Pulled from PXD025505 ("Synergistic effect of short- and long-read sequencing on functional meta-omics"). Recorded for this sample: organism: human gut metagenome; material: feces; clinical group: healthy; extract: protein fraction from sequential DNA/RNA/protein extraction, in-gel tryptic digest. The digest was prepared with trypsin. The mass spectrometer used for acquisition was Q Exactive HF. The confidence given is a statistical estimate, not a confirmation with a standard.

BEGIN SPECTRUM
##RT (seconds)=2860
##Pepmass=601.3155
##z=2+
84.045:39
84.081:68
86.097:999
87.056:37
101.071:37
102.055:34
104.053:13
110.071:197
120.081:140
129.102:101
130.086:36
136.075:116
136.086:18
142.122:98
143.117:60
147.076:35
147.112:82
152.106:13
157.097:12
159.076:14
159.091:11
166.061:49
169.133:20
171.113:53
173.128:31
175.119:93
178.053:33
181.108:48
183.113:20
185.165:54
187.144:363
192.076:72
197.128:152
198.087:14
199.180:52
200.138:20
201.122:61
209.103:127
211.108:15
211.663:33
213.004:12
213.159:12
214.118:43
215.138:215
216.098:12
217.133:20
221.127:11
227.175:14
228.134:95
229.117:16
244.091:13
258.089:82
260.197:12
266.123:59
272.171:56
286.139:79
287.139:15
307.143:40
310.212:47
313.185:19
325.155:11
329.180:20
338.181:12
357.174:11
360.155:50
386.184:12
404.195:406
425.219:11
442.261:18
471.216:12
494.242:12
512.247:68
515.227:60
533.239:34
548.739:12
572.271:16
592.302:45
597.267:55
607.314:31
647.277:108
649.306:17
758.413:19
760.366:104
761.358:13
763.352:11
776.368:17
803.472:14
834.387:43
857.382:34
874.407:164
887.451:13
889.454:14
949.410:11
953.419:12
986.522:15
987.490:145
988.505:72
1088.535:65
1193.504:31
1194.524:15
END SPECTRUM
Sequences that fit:
1. ITLNLNEPC[Carbamidomethyl]K (99%)
Precursor mass error: -0.7 ppm
Share of listed intensity explained: 60%
Bonds covered: 9 of 9
Neutral mass: 1200.616 Da
Fragment annotation:
Imm-E-H2O 84.045
Imm-K-NH3 84.081
Imm-L/I 86.097
Imm-N 87.056
Imm-E 102.055
y1-H2O 129.102
y1-NH3 130.086
y1 147.112
a2 187.144
b2-H2O 197.128
int(LN-CO) 200.138
b2 215.138
int(NE-CO) 216.098
int(LN) 228.134
int(NE) 244.091
int(PC[Carbamidomethyl]) 258.089
y2 307.143
b3-H2O 310.212
int(TLN) 329.180
int(LNE) 357.174
y3-H2O 386.184
y3 404.195
b4 442.261
int(NLNE) 471.216
y8 2+ 494.242
y4-H2O 515.227
y4 533.239
precursor-H2O 2+ 592.302
y5 647.277
y6 760.366
y7-NH3 857.382
y7 874.407
y8 987.490
y9 1088.535